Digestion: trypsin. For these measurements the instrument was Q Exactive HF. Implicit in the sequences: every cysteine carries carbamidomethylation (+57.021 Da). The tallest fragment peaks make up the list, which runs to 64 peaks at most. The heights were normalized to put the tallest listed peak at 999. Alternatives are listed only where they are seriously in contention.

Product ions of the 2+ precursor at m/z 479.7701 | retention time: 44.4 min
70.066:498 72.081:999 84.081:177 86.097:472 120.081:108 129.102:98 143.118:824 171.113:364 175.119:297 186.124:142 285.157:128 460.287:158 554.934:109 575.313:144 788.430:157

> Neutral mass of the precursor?
The m/z less the proton mass (1.00728), all multiplied by 2, is 957.526 Da.

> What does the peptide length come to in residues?
Residue count: 9.

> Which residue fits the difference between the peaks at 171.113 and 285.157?
The difference is 114.044, which corresponds to asparagine (N), residue mass 114.043.

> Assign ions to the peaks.
175.119 y1, 460.287 y4, 575.313 y5, 788.430 y7, 171.113 b2, 285.157 b3, 143.118 a2, 72.081 imm V

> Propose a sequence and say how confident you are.
AVNVDSVVR
How sure: almost certain, 99%
Lower-ranked matches: none in contention

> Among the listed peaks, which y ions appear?
y1, y4, y5 and y7.